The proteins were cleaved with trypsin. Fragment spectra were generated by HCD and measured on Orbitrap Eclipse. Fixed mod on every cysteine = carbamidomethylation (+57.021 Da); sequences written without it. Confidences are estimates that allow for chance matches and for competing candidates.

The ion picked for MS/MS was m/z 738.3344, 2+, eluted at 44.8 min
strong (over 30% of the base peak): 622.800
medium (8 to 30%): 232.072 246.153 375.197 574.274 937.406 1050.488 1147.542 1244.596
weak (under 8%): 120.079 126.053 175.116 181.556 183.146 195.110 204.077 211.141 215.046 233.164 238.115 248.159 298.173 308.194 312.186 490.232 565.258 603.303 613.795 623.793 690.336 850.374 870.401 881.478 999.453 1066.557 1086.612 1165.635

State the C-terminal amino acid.
Arginine, symbol R.

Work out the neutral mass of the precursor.
M = (m/z − 1.00728) × 2 = 1474.654 Da.

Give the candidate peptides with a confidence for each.
ACPPLSCSLDEAR
Confidence: 99%

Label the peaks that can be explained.
* 622.800 = y11^2+
* 1244.596 = y11
* 1147.542 = y10
* 937.406 = y8
* 574.274 = y10^2+
* 1050.488 = y9
* 232.072 = b2
* 375.197 = y3
* 246.153 = y2
* 204.077 = a2
* 850.374 = y7
* 175.116 = y1
* 308.194 = int(PPL)
* 690.336 = y6
* 490.232 = y4
* 613.795 = y11-18^2+
* 565.258 = y10-18^2+
* 603.303 = y5